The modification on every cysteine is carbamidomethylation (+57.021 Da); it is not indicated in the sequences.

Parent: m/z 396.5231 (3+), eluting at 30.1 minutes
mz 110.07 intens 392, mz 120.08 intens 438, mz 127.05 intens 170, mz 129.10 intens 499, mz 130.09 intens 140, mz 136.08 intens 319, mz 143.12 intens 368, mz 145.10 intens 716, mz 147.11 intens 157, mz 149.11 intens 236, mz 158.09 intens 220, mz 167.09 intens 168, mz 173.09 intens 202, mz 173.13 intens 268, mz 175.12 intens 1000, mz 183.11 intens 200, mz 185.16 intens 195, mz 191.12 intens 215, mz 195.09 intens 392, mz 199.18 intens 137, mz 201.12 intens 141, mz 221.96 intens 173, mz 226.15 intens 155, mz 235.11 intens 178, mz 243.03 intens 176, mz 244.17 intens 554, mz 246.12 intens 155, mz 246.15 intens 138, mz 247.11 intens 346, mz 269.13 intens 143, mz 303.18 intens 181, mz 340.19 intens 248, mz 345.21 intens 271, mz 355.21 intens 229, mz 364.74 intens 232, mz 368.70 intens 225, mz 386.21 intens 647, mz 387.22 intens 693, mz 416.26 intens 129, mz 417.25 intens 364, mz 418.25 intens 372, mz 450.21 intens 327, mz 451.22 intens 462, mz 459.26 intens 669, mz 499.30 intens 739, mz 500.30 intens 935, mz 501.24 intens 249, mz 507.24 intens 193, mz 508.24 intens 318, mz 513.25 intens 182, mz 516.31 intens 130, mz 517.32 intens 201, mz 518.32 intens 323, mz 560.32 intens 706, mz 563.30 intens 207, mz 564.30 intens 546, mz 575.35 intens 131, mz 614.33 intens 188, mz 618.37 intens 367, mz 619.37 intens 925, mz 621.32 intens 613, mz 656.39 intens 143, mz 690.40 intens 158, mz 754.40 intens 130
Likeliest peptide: GNDFGHTGVQR 99%
Mods: none
Theoretical neutral mass: 1186.5479 Da
Mass error: -0.4 ppm
Bond coverage: 5 of 10
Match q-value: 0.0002
Species: Mycobacterium tuberculosis
Fragment ions: y1 at 175.12, y2 at 303.18, y4 at 459.26, y5 at 560.32, y7 at 754.40, y1-NH3 at 158.09, y6-H2O(2+) at 340.19, y7-H2O(2+) at 368.70, H immonium at 110.07, F immonium at 120.08

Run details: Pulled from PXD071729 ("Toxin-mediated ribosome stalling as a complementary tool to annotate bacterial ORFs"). Sample origin: Mycobacterium tuberculosis H37Rv. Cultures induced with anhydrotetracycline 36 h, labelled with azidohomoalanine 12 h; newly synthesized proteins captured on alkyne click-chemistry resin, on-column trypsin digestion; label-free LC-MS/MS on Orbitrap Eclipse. Protein digestion was performed with trypsin. MS used: Orbitrap Eclipse.